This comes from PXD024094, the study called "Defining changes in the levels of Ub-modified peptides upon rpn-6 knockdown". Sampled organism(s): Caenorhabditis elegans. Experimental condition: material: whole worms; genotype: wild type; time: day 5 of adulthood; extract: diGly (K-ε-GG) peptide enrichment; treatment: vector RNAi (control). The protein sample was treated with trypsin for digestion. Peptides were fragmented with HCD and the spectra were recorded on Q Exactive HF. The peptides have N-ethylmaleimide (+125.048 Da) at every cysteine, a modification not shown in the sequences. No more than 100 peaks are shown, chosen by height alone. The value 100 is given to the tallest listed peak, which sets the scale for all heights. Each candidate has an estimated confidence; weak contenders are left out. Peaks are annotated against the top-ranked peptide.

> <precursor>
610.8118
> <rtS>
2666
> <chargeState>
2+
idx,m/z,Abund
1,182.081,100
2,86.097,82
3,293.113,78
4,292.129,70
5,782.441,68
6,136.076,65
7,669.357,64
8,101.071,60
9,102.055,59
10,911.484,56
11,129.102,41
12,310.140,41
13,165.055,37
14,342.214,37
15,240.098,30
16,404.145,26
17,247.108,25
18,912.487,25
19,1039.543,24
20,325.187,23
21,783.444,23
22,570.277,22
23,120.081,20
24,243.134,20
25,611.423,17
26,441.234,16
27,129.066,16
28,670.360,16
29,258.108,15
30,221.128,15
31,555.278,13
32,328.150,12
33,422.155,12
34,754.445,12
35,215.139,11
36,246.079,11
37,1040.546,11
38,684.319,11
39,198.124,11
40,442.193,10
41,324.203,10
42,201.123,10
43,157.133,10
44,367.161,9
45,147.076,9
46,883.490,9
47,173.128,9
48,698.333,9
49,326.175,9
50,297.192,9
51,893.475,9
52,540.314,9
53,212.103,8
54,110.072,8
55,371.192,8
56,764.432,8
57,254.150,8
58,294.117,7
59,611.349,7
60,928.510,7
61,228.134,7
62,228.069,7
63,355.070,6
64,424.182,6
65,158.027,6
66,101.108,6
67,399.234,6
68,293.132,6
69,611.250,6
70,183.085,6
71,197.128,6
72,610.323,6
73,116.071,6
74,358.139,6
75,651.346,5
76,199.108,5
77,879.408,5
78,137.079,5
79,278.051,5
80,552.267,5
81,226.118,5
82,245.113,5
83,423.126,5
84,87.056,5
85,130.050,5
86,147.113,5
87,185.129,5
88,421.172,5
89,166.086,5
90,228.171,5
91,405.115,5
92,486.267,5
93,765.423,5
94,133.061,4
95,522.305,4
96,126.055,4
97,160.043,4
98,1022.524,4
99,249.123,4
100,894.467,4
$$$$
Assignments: 182.081 y1, 310.140 y2, 552.267 y4, 879.408 y7, 228.171 b2, 342.214 b3, 540.314 b5, 669.357 b6, 782.441 b7, 911.484 b8, 1039.543 b9, 292.129 y2-H2O, 293.113 y2-NH3, 421.172 y3-H2O, 422.155 y3-NH3, 324.203 b3-H2O, 325.187 b3-NH3, 522.305 b5-H2O, 651.346 b6-H2O, 326.175 b6-H2O++, 764.432 b7-H2O, 893.475 b8-H2O, 1022.524 b9-NH3, 101.108 a1, 754.445 a7, 883.490 a8, 199.108 int. PT, 212.103 int. NP, 215.139 int. EL-CO, 240.098 int. EQ-H2O, 243.134 int. EL, 258.108 int. EQ, 328.150 int. PTE, 371.192 int. LEQ, 441.234 int. PTEL, 442.193 int. NPTE, 570.277 int. PTELE, 698.333 int. PTELEQ, 86.097 immonium L/I, 87.056 immonium N, 101.071 immonium Q, 102.055 immonium E, 136.076 immonium Y, 137.079 immonium Y isotope, 183.085 y1 isotope, 293.132 y2-H2O isotope, 294.117 y2-NH3 isotope, 670.360 b6 isotope, 783.444 b7 isotope, 912.487 b8 isotope, 1040.546 b9 isotope
Sequence: KVNPTELEQY [99%]
Mods: none
Formula: C54H85N13O19
Monoisotopic mass: 1219.6085 Da
Mass error: +0.5 ppm
Explained intensity: 72%
Backbone bonds with an ion: 7 of 9
Peptide ends: one end was not made by the enzyme